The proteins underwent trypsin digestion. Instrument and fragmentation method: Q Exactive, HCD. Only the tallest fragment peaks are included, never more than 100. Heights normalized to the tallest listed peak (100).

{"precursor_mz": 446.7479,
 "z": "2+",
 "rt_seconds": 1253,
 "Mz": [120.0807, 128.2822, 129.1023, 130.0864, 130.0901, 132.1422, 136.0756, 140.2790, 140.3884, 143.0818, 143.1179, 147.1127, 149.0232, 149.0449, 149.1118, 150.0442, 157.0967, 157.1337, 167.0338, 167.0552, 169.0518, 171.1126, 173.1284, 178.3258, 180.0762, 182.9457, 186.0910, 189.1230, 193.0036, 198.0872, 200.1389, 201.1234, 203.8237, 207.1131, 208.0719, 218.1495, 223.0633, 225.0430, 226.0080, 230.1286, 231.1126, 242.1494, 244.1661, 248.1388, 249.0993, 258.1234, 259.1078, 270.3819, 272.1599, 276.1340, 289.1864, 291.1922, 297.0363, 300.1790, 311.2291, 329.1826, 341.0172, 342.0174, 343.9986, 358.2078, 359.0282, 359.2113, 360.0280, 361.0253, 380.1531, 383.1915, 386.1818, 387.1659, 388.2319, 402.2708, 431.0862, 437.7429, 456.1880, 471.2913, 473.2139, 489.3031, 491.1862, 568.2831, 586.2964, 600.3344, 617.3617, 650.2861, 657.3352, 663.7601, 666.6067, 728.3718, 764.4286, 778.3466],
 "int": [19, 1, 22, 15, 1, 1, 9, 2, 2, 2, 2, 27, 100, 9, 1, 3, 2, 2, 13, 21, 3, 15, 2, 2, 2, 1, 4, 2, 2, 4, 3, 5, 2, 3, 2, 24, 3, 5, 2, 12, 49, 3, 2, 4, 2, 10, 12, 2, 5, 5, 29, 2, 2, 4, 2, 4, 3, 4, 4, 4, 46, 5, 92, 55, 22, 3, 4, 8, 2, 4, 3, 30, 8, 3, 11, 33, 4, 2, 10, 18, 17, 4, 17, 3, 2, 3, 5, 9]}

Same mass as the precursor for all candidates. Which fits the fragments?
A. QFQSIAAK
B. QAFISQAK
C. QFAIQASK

Best fit: A

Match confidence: 99%
Annotated peaks: {"y1": 147.1127, "y2": 218.1495, "y3": 289.1864, "y4": 402.2708, "y5": 489.3031, "y6": 617.3617, "y7": 764.4286, "b2": 276.1340, "y1-H2O": 129.1023, "y1-NH3": 130.0864, "y2-H2O": 200.1389, "y2-NH3": 201.1234, "y3-NH3": 272.1599, "y5-H2O": 471.2913, "y6-NH3": 600.3344, "y6-H2O 2+": 300.1790, "b2-H2O": 258.1234, "b2-NH3": 259.1078, "b3-H2O": 386.1818, "b3-NH3": 387.1659, "b4-H2O": 473.2139, "b5-H2O": 586.2964, "b6-H2O": 657.3352, "b7-H2O": 728.3718, "a2": 248.1388, "p-H2O 2+": 437.7429, "int(QSI)": 329.1826, "immonium F": 120.0807}